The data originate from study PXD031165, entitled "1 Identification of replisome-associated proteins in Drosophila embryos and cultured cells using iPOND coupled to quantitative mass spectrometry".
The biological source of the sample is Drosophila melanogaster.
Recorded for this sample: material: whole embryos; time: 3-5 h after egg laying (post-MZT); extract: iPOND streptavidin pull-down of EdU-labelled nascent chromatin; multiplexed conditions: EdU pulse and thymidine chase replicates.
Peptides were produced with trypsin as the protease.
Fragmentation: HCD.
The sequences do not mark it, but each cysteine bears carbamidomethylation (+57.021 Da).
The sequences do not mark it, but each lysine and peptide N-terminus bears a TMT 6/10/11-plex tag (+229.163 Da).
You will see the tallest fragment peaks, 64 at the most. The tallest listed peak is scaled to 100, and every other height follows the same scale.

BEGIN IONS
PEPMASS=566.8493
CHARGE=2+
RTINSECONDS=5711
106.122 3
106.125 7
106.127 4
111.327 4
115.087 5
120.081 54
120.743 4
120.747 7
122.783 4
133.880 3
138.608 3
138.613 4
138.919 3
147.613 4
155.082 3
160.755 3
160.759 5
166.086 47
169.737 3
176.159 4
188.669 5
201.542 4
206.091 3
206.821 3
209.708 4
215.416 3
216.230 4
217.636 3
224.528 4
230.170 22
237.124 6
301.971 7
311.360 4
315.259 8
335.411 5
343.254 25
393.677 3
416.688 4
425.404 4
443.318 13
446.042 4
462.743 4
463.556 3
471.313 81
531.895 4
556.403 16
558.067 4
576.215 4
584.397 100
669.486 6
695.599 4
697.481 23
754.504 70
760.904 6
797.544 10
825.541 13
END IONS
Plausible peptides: {"LQLLGAAAF": "near certain, 99%"}
Chemical formula: C51[13C]4H90N11[15N]O13 | Monoisotopic mass: 1131.6855 Da | From protein: G2/mitotic-specific cyclin-B3 (CycB3, Q9I7I0) | Precursor neutral mass: 1131.684 Da | Specificity: one end was not made by the enzyme | Residues whose order the peaks leave open: none
Peaks accounted for: [(166.086, "y1"), (237.124, "y2"), (343.254, "b1"), (471.313, "b2"), (584.397, "b3"), (697.481, "b4"), (754.504, "b5"), (825.541, "b6"), (315.259, "a1"), (443.318, "a2"), (556.403, "a3"), (669.486, "a4"), (797.544, "a6"), (120.081, "Imm-F"), (230.170, "tag ion")]